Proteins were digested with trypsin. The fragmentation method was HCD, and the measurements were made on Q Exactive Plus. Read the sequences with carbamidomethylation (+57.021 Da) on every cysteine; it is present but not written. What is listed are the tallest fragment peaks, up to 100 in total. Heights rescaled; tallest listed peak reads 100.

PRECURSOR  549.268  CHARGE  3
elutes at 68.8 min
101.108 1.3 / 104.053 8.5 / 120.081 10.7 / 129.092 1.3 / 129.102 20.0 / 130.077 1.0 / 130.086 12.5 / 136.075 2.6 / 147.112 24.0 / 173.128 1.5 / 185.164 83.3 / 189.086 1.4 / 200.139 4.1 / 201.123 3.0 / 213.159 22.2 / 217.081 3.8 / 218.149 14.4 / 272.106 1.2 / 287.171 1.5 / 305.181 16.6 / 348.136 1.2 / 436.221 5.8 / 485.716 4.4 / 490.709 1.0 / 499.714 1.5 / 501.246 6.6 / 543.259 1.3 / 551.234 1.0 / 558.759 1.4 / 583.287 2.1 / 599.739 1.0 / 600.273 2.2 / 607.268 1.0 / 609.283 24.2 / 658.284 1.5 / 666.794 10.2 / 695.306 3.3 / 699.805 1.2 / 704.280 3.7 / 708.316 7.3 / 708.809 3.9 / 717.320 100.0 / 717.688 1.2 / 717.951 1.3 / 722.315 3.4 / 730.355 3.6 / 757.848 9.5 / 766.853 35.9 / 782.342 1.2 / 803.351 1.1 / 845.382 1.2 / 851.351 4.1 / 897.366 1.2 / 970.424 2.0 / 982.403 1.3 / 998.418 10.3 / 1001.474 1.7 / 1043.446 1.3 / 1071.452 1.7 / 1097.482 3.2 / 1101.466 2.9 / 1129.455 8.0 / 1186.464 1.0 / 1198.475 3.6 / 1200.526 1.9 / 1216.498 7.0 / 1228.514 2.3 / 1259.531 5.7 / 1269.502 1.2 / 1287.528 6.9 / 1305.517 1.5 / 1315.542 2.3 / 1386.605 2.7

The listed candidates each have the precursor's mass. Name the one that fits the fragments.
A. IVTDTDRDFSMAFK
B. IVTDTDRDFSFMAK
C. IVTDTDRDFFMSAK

C
The b and y ions that match come to 12 for A, 13 for B and 15 for C.

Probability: 99%
Peaks accounted for:
147.112,y1
218.149,y2
305.181,y3
436.221,y4
583.287,y5
730.355,y6
845.382,y7
1001.474,y8
501.246,y8 2+
558.759,y9 2+
609.283,y10 2+
666.794,y11 2+
717.320,y12 2+
766.853,y13 2+
213.159,b2
129.102,y1-H2O
130.086,y1-NH3
200.139,y2-H2O
201.123,y2-NH3
287.171,y3-H2O
1200.526,y10-NH3
600.273,y10-H2O 2+
658.284,y11-NH3 2+
708.316,y12-H2O 2+
708.809,y12-NH3 2+
757.848,y13-H2O 2+
185.164,a2
543.259,precursor-H2O 3+
189.086,internal TD-CO
217.081,internal TD
101.108,immonium K
104.053,immonium M
120.081,immonium F